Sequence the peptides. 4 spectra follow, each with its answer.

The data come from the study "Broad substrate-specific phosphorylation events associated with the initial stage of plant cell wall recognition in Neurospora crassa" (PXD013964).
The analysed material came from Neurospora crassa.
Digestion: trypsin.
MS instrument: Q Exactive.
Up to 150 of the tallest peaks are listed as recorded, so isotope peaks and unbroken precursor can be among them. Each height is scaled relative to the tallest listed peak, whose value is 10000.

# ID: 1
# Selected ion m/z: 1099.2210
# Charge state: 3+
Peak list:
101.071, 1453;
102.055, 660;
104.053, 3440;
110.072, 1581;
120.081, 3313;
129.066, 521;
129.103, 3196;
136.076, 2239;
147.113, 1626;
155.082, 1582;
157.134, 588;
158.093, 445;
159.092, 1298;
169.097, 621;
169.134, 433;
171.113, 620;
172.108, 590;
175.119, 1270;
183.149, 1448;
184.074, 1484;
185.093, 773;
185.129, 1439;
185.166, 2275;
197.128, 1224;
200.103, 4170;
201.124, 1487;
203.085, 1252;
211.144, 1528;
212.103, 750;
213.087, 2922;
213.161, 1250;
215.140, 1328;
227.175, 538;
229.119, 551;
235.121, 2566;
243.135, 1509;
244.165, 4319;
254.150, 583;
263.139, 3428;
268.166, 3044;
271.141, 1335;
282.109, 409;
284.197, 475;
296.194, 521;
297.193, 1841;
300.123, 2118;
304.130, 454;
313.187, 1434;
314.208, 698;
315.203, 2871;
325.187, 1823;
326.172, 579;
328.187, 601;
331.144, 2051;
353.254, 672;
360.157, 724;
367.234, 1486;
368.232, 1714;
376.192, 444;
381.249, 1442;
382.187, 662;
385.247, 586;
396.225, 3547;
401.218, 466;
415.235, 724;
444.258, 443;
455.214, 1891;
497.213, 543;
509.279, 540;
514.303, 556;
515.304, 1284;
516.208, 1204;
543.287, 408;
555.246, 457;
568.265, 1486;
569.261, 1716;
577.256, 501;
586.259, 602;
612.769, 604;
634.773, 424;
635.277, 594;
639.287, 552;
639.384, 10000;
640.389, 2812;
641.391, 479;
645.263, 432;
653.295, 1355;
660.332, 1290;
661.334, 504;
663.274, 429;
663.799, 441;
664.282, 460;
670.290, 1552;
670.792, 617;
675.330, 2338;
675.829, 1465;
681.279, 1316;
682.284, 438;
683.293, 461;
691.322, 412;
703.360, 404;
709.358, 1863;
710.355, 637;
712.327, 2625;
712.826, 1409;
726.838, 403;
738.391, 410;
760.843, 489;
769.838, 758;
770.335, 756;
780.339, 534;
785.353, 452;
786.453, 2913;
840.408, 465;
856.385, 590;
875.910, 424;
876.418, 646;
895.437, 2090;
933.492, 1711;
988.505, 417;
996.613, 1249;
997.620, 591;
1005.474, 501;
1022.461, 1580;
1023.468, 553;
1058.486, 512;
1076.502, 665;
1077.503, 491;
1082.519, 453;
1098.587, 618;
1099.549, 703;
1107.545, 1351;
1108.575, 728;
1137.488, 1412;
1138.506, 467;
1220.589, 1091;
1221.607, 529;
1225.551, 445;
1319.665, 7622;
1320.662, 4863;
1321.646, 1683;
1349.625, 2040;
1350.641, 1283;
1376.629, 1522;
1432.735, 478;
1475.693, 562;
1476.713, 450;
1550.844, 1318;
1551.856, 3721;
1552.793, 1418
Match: LVDPHFWPDLEMAQALLPDSSFFPGGIAPK, probable, 90%
Cleavages seen: 15 of 29
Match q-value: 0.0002
Order not shown by the fragments: L1-V2, P4-F6, P8-D9, L10-E11, M12-Q14, P18-F22, P24-I27
Assignments: immonium Q (101.071), immonium E (102.055), immonium M (104.053), immonium H (110.072), immonium F (120.081), y1-H2O (129.103), y1 (147.113), immonium W (159.092), a2 (185.166), int. PGG (212.103), b2 (213.161), y2 (244.165), int. AQA (271.141), y3-H2O (297.193), int. QAL (313.187), y3 (315.203), int. PGGI (325.187), int. PDL (326.172), b3 (328.187), int. MAQ (331.144), int. PHF (382.187), int. PGGIA (396.225), int. PDLE (455.214), int. DPHF (497.213), int. PHFW (568.265), int. PDLEM (586.259), y7 (639.384), y7 iso1 (640.389), y7 iso2 (641.391), y13^2 (660.332), b11^2 (675.330), b11^2 iso1 (675.829), b6 (709.358), b6 iso1 (710.355), y8 (786.453), b14^2 (840.408), b15^2 (875.910), b15^2 iso1 (876.418), b7 (895.437), b9 (1107.545), y13 (1319.665), y13 iso1 (1320.662), y14 (1432.735)

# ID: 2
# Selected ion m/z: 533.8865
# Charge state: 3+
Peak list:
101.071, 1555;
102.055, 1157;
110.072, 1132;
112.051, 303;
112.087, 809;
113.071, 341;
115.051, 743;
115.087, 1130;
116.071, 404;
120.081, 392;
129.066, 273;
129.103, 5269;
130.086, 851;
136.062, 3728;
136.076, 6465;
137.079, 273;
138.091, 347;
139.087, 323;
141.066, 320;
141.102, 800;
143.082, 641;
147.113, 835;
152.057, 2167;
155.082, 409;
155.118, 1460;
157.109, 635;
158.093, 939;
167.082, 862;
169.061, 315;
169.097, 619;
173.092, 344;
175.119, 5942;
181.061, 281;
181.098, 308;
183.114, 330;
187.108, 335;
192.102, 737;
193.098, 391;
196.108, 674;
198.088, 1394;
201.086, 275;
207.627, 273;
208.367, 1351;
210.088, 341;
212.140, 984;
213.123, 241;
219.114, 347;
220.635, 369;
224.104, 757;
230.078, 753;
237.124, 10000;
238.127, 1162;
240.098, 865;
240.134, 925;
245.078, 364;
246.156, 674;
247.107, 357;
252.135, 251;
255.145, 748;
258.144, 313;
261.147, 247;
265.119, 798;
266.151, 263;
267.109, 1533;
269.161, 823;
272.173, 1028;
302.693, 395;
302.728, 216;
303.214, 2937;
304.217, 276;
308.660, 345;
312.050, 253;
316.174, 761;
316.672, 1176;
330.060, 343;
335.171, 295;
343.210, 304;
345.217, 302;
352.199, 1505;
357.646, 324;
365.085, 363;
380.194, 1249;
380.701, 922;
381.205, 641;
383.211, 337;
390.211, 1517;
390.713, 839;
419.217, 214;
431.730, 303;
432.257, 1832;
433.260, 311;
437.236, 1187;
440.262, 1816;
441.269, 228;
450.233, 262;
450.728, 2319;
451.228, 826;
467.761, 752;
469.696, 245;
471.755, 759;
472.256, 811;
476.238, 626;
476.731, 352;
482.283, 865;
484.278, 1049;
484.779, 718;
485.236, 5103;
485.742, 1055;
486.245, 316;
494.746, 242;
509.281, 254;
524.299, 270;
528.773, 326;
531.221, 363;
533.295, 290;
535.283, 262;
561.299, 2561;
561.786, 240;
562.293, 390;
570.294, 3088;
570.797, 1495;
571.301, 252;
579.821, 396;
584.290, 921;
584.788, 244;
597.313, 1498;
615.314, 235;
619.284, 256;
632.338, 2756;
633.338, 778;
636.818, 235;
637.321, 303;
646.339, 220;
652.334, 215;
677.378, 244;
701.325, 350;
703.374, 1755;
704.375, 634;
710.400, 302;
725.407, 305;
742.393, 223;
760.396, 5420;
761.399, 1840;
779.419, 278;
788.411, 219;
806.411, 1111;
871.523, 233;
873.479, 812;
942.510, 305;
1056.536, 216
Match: TYT(+79.97)GGS(+79.97)IGAAEEKR, probable, 95%
Cleavages seen: 9 of 13
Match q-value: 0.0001
Order not shown by the fragments: T1-Y2, T3-S6
Assignments: immonium E (102.055), immonium R-NH3 (112.087), immonium Y (136.076), immonium Y iso1 (137.079), y1-H2O (157.109), y1-NH3 (158.093), y1 (175.119), y3-H2O^2 (207.627), a2 (237.124), a2 iso1 (238.127), b2-H2O (247.107), b2 (265.119), y2 (303.214), y2 iso1 (304.217), y5^2 (316.672), y7^2 (380.701), y7^2 iso1 (381.205), y3 (432.257), y3 iso1 (433.260), y9-H3PO4^2 (471.755), y9-H3PO4^2 iso1 (472.256), y11-H3PO4^2 (528.773), y4 (561.299), y5-NH3 (615.314), y12-H3PO4^2 (619.284), y5 (632.338), y5 iso1 (633.338), y6 (703.374), y6 iso1 (704.375), y7 (760.396), y7 iso1 (761.399), y8 (873.479), y11-H3PO4 (1056.536)

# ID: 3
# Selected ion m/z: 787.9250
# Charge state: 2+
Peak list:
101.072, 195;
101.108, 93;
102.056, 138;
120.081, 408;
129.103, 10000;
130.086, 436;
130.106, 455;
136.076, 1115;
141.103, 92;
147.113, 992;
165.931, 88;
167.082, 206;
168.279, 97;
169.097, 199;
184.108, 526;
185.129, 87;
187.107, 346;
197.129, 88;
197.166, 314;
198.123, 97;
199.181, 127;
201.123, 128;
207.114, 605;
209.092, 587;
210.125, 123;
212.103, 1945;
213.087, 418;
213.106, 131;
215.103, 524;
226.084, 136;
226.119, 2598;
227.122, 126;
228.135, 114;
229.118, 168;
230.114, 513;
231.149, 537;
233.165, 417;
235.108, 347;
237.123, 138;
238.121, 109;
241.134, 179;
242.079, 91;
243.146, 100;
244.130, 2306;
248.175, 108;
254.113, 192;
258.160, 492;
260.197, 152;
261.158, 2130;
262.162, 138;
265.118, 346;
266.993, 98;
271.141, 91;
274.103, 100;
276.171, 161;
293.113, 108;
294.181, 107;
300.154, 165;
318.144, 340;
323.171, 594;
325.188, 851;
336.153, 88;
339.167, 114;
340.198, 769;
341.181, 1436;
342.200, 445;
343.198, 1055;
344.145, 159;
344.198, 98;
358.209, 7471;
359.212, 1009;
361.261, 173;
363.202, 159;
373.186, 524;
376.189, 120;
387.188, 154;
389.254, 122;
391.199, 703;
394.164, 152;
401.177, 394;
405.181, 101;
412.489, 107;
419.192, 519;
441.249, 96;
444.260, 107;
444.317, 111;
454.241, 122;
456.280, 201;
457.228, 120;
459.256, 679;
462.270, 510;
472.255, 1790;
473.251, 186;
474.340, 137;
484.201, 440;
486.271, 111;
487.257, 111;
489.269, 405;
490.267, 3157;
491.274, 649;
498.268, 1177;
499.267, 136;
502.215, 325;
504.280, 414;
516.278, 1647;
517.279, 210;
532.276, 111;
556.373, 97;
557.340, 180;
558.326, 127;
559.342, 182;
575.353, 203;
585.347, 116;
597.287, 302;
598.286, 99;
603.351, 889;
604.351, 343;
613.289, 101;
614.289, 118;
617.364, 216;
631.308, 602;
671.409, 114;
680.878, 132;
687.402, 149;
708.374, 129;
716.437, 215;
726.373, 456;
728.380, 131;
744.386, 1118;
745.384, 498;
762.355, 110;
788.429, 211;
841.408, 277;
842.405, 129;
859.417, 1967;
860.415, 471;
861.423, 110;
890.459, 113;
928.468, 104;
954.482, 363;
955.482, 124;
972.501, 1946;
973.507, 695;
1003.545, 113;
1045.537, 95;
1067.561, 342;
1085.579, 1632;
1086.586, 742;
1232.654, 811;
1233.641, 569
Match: VDKFLIDLDGTPNK, secure, 99%
Cleavages seen: 12 of 13
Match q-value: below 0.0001
Order not shown by the fragments: V1-D2
Assignments: immonium K (101.108), immonium F (120.081), y1-H2O (129.103), y1-NH3 (130.086), y1-H2O iso1 (130.106), y1 (147.113), int. PN-CO (184.108), a2 (187.107), int. ID-CO (201.123), int. PN (212.103), int. PN iso1 (213.106), b2 (215.103), int. ID (229.118), y2-H2O (243.146), y2-NH3 (244.130), int. KF-CO (248.175), y2 (261.158), y2 iso1 (262.162), int. DGT (274.103), int. KF (276.171), b3-H2O (325.188), y3-H2O (340.198), y3-NH3 (341.181), int. LID (342.200), b3 (343.198), int. DLD (344.145), b3 iso1 (344.198), y3 (358.209), y3 iso1 (359.212), int. LDGT (387.188), int. KFL (389.254), int. DKF (391.199), y4-H2O (441.249), int. IDLD (457.228), y4 (459.256), a4 (462.270), b4-H2O (472.255), int. FLID (489.269), b4 (490.267), b4 iso1 (491.274), y5-H2O (498.268), y5-H2O iso1 (499.267), int. DKFL (504.280), y5 (516.278), y5 iso1 (517.279), a5 (575.353), b5 (603.351), b5 iso1 (604.351), y6-H2O (613.289), y6 (631.308), y12^2 (680.878), b6 (716.437), y7-H2O (726.373), y7 (744.386), y7 iso1 (745.384), y8-H2O (841.408), y8-H2O iso1 (842.405), y8 (859.417), y8 iso1 (860.415), y8 iso2 (861.423), y9-H2O (954.482), y9-H2O iso1 (955.482), y9 (972.501), y9 iso1 (973.507), y10 (1085.579), y10 iso1 (1086.586), y11 (1232.654)

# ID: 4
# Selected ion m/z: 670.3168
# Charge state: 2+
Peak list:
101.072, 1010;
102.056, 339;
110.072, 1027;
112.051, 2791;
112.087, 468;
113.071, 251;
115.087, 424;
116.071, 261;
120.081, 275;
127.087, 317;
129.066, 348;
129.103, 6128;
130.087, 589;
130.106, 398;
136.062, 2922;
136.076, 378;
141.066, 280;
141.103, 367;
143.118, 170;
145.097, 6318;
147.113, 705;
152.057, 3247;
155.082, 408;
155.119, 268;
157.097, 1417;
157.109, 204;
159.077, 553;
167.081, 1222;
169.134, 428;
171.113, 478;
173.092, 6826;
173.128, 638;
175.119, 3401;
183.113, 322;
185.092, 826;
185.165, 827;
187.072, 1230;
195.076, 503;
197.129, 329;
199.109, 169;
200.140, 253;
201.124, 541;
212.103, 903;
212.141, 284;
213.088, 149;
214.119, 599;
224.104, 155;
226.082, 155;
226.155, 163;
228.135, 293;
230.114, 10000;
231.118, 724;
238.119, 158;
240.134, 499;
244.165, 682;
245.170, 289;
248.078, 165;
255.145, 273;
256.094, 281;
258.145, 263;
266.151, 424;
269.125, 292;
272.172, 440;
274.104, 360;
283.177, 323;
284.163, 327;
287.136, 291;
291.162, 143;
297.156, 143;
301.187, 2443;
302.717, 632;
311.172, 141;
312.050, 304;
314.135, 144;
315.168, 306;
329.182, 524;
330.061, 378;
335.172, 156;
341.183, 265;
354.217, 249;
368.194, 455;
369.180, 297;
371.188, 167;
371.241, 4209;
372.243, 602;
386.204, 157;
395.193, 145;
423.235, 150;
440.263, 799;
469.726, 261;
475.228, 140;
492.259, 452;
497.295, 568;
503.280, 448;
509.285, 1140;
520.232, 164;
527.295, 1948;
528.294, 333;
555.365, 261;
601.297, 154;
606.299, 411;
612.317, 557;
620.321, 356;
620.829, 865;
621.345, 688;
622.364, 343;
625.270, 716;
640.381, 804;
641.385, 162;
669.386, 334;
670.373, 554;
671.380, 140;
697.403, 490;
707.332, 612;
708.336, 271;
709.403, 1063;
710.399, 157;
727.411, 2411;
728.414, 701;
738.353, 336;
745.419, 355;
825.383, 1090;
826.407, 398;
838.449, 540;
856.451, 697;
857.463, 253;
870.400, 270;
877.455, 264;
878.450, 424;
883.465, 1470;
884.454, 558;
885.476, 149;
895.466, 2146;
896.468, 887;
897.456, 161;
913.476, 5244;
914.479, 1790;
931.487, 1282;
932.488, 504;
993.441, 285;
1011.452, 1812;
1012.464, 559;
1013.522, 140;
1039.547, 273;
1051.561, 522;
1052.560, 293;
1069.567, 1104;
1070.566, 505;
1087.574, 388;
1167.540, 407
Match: TAGVGESLSS(+79.97)PVR, probable, 95%
Cleavages seen: 9 of 12
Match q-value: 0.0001
Order not shown by the fragments: T1-A2, S9-S10, P11-V12
Assignments: int. AG-CO (101.072), immonium E (102.056), immonium R-NH3 (112.087), int. AG (129.066), int. GV-CO (129.103), int. GV-CO iso1 (130.106), a2 (145.097), b2-H2O (155.082), int. GV (157.097), y1-H2O (157.109), int. GE-CO (159.077), int. PV-CO (169.134), b2 (173.092), int. SL-CO (173.128), y1 (175.119), int. SL-H2O (183.113), int. GE (187.072), int. PV (197.129), int. SL (201.124), b3-H2O (212.103), int. GVG (214.119), int. AGV (228.135), b3 (230.114), b3 iso1 (231.118), int. GES-H2O (256.094), int. GES (274.104), a4 (301.187), b4-H2O (311.172), b4 (329.182), y3-NH3 (354.217), b5-H2O (368.194), y3 (371.241), y3 iso1 (372.243), b5 (386.204), y4-H3PO4 (440.263), y4-H2O (520.232), y5-H3PO4 (527.295), y5-H3PO4 iso1 (528.294), y5 (625.270), y6-H3PO4 (640.381), y6-H3PO4 iso1 (641.385), y7-H3PO4 (727.411), y7-H3PO4 iso1 (728.414), y6 (738.353), y7 (825.383), y8-H3PO4 (856.451), y9-H3PO4 (913.476), y9-H3PO4 iso1 (914.479), y9-H2O (993.441), y9 (1011.452), y9 iso1 (1012.464), y11-H3PO4 (1069.567), y11-H3PO4 iso1 (1070.566), y11 (1167.540)